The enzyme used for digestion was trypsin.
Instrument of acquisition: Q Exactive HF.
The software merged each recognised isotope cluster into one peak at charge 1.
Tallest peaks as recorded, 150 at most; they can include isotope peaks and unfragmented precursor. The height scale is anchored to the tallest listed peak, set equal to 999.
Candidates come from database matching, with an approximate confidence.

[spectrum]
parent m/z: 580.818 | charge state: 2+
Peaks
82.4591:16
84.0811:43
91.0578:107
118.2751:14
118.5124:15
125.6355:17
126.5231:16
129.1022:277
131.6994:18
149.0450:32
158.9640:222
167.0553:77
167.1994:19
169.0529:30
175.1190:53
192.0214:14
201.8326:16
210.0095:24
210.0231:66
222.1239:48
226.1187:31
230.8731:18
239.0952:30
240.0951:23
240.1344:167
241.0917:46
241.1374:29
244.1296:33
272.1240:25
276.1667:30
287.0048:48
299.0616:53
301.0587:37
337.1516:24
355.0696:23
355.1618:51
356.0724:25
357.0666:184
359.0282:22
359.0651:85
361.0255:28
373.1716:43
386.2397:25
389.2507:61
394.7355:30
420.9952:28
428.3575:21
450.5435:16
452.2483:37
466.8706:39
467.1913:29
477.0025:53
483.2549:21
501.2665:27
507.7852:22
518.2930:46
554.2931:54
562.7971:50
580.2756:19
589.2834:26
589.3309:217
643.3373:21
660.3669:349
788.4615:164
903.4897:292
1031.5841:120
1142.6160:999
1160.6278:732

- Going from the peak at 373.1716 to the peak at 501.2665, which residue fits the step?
  The gap comes to 128.0949. The residue that fits is lysine (K), residue mass 128.0950.

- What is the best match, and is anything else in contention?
  EKDKAAEITR [0.99]

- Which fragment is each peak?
  175.12: y1 +R, 276.17: y2 +T, 389.25: y3 +I, 518.29: y4 +E, 589.33: y5 +A, 660.37: y6 +A, 788.46: y7 +K, 394.74: y7^2+, 903.49: y8 +D, 452.25: y8^2+, 1031.58: y9 +K, 373.17: b3 +EKD, 501.27: b4 +K, 643.34: b6 +AA, 507.79: y9-17^2+, 240.13: b2-18, 355.16: b3-18, 483.25: b4-18, 554.29: b5-18, 1160.63: precursor, 272.12: internal-AAE, 84.08: Imm-K-17, 241.14: b2-18 13C

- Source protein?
  Protein-disulfide isomerase (NCAV_1309, A0A2K5AS67), residues 12 to 21.

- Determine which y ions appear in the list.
  y1, y2, y3, y4, y5, y6, y7, y8 and y9.

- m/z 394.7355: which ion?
  m/z 394.7355 = y7^2+; the last 7 residues (KAAEITR), charge 2+.